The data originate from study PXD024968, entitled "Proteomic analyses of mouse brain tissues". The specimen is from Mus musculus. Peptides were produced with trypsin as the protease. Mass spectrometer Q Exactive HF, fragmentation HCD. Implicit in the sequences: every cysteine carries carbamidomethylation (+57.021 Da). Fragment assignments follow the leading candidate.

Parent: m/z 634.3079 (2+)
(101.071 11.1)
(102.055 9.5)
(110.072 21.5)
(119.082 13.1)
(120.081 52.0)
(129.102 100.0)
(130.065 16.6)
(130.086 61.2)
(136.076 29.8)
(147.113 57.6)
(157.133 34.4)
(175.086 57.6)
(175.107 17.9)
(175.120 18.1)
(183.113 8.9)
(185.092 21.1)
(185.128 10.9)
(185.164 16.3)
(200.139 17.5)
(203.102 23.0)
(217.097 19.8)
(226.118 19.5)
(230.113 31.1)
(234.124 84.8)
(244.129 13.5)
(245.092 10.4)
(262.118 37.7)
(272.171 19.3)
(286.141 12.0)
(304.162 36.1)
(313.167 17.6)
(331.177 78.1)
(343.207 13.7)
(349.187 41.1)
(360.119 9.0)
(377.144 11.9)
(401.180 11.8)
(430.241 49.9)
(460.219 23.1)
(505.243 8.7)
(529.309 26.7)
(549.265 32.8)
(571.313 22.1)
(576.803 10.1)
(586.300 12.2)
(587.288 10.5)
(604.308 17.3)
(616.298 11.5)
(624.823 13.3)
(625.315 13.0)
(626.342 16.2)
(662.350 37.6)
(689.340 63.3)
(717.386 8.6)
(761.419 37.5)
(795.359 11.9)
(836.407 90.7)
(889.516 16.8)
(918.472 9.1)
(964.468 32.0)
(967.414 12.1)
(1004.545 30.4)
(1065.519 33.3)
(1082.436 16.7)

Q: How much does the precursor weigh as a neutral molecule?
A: M = (m/z − 1.00728) × 2 = 1266.601 Da.

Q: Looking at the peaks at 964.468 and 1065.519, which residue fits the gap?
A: The gap comes to 101.051. The residue that fits is threonine (T), residue mass 101.048.

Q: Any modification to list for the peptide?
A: No, there is none to report.

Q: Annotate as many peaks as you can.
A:
mz,ion
175.120,y1 +R
272.171,y2 +P
343.207,y3 +A
430.241,y4 +S
529.309,y5 +V
689.340,y6 +C
836.407,y7 +F
964.468,y8 +Q
1065.519,y9 +T
203.102,b2 +TT
185.092,b2-H2O
286.141,b3-H2O
175.107,a2
101.071,immonium Q
120.081,immonium F

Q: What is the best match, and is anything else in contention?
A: {"TTTQFCVSAPR": "very high"}

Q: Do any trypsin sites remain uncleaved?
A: None present.

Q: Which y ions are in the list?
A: y1, y2, y3, y4, y5, y6, y7, y8 and y9.

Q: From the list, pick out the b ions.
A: b2.